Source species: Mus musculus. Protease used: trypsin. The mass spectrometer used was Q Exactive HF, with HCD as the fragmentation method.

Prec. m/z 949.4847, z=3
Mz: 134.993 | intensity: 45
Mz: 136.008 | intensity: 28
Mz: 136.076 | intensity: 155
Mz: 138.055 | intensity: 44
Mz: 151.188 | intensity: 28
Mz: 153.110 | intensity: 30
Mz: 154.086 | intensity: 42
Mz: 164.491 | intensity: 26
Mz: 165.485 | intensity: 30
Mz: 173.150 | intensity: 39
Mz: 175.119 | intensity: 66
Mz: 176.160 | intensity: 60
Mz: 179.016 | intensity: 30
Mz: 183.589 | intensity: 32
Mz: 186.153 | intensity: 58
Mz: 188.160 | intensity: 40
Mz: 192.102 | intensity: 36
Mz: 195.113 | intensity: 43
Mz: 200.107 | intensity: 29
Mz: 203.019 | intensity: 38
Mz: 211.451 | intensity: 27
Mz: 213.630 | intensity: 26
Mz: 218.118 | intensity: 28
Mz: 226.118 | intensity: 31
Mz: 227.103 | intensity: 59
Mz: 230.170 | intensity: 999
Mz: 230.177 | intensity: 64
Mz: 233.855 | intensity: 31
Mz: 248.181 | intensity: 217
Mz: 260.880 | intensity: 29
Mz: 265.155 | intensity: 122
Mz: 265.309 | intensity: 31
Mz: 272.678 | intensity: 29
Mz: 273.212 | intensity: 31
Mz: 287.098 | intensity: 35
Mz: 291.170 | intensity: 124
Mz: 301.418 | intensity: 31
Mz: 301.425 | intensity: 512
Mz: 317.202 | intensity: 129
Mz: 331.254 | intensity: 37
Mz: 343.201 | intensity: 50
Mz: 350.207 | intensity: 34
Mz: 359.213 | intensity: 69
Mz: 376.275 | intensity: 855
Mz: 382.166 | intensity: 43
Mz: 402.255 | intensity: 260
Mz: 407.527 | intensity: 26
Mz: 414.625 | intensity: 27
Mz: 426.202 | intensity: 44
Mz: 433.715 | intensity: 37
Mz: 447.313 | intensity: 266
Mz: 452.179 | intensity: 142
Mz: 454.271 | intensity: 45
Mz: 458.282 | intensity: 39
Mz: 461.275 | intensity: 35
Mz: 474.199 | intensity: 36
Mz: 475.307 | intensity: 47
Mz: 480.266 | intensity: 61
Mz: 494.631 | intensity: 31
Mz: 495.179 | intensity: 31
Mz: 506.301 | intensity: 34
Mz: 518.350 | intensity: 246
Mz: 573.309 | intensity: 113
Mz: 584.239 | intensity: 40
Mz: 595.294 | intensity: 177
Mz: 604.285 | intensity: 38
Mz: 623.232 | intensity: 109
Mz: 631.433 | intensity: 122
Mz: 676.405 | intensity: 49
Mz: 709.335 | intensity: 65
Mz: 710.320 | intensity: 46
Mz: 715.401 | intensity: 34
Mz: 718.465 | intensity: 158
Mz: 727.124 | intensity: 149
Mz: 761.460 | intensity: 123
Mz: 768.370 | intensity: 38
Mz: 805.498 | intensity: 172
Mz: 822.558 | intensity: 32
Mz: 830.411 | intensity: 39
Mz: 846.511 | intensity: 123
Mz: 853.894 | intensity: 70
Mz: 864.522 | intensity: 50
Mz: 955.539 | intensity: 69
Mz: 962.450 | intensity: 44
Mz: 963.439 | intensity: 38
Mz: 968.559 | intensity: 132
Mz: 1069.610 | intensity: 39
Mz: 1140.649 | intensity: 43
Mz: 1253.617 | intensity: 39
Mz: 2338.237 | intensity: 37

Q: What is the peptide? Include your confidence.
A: (tmt)-SYN(deam)DRNPETLNGDATYSSLAAK(tmt)
Estimated confidence: high
Alternative assignments: none

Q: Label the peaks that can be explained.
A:
imm Y 136.08
intact tag 230.17
int(NGD) 287.10
b1 317.20
y1 376.28
b5^2 433.72
y2 447.31
b2 480.27
y3 518.35
b3 595.29
y4 631.43
b4 710.32
y5 718.47
y6 805.50
b13^2 853.89
b6-H2O 962.45
b6-NH3 963.44
y7 968.56
y8 1069.61
y9 1140.65

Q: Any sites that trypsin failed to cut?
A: Missed sites: 1, after R5.

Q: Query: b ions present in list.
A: b1, b2, b3, b4, b5 and b13.

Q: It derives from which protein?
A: Sorbin and SH3 domain-containing protein 2 (Sorbs2, Q3UTJ2), residues 47 to 68.